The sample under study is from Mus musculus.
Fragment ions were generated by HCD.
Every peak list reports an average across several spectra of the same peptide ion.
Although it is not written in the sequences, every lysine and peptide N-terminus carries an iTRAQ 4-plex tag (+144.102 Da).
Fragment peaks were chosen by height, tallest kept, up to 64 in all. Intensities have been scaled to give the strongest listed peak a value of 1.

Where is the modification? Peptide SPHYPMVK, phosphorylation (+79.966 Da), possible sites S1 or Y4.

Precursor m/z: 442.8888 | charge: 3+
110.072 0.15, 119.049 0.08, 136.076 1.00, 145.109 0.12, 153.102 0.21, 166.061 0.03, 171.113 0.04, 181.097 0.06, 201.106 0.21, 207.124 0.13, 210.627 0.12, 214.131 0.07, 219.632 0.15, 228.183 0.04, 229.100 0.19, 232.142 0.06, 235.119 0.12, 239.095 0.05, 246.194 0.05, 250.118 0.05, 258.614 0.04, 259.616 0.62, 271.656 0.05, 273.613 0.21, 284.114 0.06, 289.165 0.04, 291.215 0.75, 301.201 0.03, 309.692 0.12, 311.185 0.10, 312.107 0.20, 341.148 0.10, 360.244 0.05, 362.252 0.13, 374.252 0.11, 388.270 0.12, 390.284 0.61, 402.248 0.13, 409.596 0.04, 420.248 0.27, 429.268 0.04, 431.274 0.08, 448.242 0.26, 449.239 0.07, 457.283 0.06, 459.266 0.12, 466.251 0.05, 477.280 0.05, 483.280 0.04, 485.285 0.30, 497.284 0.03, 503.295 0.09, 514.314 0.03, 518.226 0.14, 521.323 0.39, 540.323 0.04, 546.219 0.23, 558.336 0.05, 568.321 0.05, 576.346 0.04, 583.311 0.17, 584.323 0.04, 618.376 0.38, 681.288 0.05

b3^2 at 273.613, b1 at 312.107 and b3 at 546.219 can be matched with the modification on S1, but not with it on Y4. The modification resides on S1; written in full, S[+79.9663]PHYPMVK.

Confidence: 99%
Labelled peaks: 110.07 immonium H; 136.08 immonium Y; 145.11 tag ion; 201.11 int PM-CO; 207.12 int PH-CO; 229.10 int PM; 235.12 int PH; 273.61 b3^2; 284.11 a1; 291.22 y1; 309.69 y4^2; 311.19 b2-H3PO4; 312.11 b1; 390.28 y2; 448.24 b3-H3PO4; 449.24 b3-H3PO4+i; 518.23 a3; 521.32 y3; 546.22 b3; 618.38 y4